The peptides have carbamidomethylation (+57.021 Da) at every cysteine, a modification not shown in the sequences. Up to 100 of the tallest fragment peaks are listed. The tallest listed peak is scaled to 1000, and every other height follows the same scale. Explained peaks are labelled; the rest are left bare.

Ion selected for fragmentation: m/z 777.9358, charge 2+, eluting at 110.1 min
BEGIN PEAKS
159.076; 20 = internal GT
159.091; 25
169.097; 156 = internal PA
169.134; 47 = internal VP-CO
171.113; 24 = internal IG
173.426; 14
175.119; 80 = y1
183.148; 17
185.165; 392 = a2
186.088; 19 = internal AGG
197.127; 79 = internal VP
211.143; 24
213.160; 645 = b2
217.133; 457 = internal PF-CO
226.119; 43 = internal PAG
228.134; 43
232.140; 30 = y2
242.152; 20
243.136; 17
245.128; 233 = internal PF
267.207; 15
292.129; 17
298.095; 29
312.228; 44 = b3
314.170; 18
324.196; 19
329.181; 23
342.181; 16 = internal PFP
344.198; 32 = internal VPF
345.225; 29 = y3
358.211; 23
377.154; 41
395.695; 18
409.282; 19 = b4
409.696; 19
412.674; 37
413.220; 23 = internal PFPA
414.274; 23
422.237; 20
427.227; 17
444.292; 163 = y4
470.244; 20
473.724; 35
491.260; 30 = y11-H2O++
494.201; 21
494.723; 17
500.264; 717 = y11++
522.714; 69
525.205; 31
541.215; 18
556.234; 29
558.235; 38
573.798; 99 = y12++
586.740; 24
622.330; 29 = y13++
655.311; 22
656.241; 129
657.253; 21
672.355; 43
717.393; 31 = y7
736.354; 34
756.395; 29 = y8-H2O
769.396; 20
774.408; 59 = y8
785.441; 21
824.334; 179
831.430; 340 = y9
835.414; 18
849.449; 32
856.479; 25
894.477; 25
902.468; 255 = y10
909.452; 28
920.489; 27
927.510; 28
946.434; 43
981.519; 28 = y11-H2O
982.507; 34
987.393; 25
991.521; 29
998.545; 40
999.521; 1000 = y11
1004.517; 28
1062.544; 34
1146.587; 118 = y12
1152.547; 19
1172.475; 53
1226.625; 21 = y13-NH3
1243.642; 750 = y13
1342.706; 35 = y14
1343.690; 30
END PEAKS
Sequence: LVVPFPAGGGTDVIGR
Assignment confidence: 0.99
Runners-up: none close
PTMs: none
Formula: C71H115N19O20
Theoretical neutral mass: 1553.8566 Da
Intensity explained: 77%
Cleavages seen: 12 of 15
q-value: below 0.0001
From protein: Extra-cytoplasmic solute receptor protein (bug, Q1LGE1)
Taxon: Cupriavidus metallidurans
Neutral mass: 1553.857 Da
Probable second peptide in the scan: HCTAADPAYGAGVAAAIEM(ox)IEAK (3+), giving 298.10 b2; 541.22 b5; 656.24 b6; 736.35 y6; 824.33 b8; 987.39 b9; 1062.54 y10; 1172.48 b12

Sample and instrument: This one is from Cupriavidus metallidurans CH34. The sample: medium: Tris-buffered mineral salt medium with sodium gluconate. Digestion protease: trypsin. MS2 spectra: HCD, acquired on Orbitrap Exploris 480.